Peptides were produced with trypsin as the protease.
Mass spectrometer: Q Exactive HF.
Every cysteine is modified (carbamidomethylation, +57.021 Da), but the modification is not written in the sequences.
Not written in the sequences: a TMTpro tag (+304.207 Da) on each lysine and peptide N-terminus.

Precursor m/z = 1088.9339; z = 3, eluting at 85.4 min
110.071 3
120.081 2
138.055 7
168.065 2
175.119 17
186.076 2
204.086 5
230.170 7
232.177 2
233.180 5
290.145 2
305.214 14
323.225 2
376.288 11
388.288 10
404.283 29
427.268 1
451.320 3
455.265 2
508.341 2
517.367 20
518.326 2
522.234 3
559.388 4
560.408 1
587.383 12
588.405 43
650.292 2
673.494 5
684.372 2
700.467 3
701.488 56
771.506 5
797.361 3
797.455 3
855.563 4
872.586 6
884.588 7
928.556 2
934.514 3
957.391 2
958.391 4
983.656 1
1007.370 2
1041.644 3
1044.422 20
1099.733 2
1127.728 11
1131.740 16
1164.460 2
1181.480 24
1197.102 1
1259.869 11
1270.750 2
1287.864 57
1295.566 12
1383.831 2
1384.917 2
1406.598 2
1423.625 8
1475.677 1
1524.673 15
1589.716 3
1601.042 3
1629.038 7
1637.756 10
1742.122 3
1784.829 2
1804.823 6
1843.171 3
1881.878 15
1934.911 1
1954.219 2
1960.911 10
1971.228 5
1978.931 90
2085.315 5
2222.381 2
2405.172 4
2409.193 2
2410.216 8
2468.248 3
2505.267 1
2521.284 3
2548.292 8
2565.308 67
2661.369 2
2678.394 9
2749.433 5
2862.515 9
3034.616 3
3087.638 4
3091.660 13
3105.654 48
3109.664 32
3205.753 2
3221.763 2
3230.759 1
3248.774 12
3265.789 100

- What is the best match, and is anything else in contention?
  VLALPGKPPFLTQLHSCFQTMDR - 0.99

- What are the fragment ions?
  - y1, 175.12
- y2, 290.15
- y4, 522.23
- y5, 650.29
- y6, 797.36
- y7, 957.39
- y8, 1044.42
- y9, 1181.48
- y17, 2410.22
- b1, 404.28
- b2, 517.37
- b3, 588.41
- b4, 701.49
- b6, 855.56
- b7, 1287.86
- b8, 1384.92
- b10, 1629.04
- b11, 1742.12
- b12, 1843.17
- b13, 1971.23
- y9-NH3, 1164.46
- y16-NH3, 1960.91
- y17-NH3²⁺, 1197.10
- a1, 376.29
- a3, 560.41
- a4, 673.49
- a7, 1259.87
- a10, 1601.04
- int. PPFL, 455.27
- int. PGK, 587.38
- int. PPFLTQ, 684.37
- int. LPGK, 700.47
- int. PGKPPF, 928.56
- immonium H, 110.07
- immonium F, 120.08
- tag ion, 305.21

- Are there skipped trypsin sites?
  None present.

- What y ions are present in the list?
  y1, y2, y4, y5, y6, y7, y8, y9 and y17.

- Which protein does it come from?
  Protein kinase C beta type (Prkcb, P68403), residues 393 to 415 (shared; other genes: 1).